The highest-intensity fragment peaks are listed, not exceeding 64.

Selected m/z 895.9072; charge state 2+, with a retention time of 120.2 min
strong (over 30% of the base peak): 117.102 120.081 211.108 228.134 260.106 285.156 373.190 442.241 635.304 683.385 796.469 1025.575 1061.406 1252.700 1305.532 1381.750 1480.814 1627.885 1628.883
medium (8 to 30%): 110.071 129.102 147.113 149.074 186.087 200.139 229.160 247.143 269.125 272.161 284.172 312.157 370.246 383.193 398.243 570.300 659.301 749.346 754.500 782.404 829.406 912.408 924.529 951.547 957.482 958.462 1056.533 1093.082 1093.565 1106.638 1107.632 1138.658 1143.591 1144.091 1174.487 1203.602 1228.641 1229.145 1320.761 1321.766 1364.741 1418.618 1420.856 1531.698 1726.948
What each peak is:
260.11	b(2)
373.19	b(3)
1305.53	y(10)
120.08	immonium F
635.30	y(5)
1061.41	y(8)
1174.49	y(9)
1418.62	y(11)
1531.70	y(12)
147.11	y(1)
912.41	y(7)
749.35	y(6)
129.10	y(1)-H2O
Candidate peptides:
1. MQLIMLC[Methylthio]YNPDFEK (very strong, 99%)
Modified residues: methylthio (MMTS) blocking on C7
Precursor mass error: +4.9 ppm
Explained intensity: 25%

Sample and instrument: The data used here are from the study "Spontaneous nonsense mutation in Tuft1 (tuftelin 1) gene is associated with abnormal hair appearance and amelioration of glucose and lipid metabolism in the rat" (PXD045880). The sample under study is from Rattus norvegicus. The sample: strain: BXH6 recombinant inbred; material: liver; genotype: wild type. Digestion was done with trypsin. Spectra were acquired by HCD fragmentation; the instrument was Orbitrap Exploris 480.